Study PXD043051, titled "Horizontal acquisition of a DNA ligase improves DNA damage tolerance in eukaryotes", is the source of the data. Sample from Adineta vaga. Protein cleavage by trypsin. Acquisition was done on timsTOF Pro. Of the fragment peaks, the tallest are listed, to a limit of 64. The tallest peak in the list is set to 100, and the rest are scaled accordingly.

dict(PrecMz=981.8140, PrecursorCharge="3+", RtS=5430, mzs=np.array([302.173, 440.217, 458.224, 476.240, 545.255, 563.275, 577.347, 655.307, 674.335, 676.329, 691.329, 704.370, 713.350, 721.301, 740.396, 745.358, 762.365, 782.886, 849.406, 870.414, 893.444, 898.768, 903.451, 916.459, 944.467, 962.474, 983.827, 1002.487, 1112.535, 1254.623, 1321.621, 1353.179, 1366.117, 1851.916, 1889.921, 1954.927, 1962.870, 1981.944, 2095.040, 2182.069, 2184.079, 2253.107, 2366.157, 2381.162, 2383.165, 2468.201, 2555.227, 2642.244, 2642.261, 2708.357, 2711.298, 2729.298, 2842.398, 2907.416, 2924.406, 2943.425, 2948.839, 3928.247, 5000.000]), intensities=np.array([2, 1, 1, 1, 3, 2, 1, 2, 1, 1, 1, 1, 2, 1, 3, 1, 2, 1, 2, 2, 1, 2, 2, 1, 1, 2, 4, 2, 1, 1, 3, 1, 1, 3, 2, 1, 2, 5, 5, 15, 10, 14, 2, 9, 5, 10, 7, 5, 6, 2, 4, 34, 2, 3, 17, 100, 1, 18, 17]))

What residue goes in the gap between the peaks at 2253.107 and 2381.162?
A residue mass of 128.059, that of glutamine (Q), matches the observed gap of 128.055.

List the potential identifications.
#1 TLSSSSQASIEIDSLHEGVDFYSTITR (prob. 99%)

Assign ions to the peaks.
302.173 (b3); 458.224 (b5-H2O); 476.240 (b5); 545.255 (b6-H2O); 563.275 (b6); 691.329 (b7); 740.396 (y6); 762.365 (b8); 849.406 (b9); 870.414 (y15 2+); 893.444 (b17 2+); 944.467 (b10-H2O); 962.474 (b10); 1002.487 (y8); 1321.621 (y24 2+); 1981.944 (y17); 2095.040 (y18); 2182.069 (y19); 2253.107 (y20); 2381.162 (y21); 2468.201 (y22); 2555.227 (b24); 2642.261 (y24); 2711.298 (y25-H2O); 2729.298 (y25); 2842.398 (y26); 2943.425 (p)

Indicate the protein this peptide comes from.
Heat shock protein 70 (XAT740_LOCUS32156, A0A815IB00, Adineta ricciae), residues 274 to 300; it is shared, with other genes numbering 9.

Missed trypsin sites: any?
There are none.

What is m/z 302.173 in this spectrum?
The peak at m/z 302.173 comes from b3, that is, the first 3 residues (TLS), charge 1+.

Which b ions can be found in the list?
b3, b5, b6, b7, b8, b9, b10, b17 and b24.